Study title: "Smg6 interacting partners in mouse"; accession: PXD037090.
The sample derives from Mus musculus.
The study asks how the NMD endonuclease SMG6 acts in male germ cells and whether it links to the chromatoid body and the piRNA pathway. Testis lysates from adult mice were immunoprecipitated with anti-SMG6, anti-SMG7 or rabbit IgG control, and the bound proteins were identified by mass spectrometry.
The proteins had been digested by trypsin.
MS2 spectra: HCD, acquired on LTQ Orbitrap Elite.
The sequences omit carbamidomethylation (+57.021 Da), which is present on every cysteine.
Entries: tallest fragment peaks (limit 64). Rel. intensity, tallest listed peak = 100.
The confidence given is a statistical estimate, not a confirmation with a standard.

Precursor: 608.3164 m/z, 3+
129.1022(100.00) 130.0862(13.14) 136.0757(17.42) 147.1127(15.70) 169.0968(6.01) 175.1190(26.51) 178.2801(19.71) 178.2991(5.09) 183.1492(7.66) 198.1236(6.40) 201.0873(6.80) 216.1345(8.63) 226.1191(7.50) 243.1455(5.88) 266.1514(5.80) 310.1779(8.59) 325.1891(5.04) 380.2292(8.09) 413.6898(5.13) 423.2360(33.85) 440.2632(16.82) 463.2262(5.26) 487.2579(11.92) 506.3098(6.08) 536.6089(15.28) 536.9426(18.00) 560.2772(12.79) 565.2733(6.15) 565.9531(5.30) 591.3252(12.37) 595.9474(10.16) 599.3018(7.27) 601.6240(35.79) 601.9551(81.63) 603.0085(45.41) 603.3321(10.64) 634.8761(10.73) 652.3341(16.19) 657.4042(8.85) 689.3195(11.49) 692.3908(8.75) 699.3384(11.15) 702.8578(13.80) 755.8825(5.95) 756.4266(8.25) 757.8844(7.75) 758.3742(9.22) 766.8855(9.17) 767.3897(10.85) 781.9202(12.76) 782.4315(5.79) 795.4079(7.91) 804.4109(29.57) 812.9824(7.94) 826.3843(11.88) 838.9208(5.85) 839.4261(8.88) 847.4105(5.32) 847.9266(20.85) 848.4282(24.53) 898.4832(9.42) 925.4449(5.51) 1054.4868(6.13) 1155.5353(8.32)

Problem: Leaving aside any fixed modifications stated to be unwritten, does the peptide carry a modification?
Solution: No modifications to list.

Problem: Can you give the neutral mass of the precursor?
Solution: 1821.927 Da, found by subtracting 1.00728 from the m/z and multiplying the difference by 3.

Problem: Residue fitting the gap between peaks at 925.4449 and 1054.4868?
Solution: That is a gap of 129.0419, so it matches glutamate (E) (residue mass 129.0426).

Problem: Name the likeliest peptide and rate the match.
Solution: KSPLNKTEVHESYYK, probability 99%

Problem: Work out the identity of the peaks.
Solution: {"147.1127": "y1", "310.1779": "y2", "560.2772": "y4", "689.3195": "y5", "826.3843": "y6", "413.6898": "y6++", "925.4449": "y7", "463.2262": "y7++", "1054.4868": "y8", "1155.5353": "y9", "699.3384": "y11++", "755.8825": "y12++", "804.4109": "y13++", "536.6089": "y13+++", "847.9266": "y14++", "216.1345": "b2", "838.9208": "b14++", "129.1022": "y1-H2O", "130.0862": "y1-NH3", "795.4079": "y13-H2O++", "198.1236": "b2-H2O", "325.1891": "int(PLN)", "136.0757": "immonium Y", "536.9426": "y13+++ M+1", "839.4261": "b14++ M+1", "848.4282": "y14++ M+1"}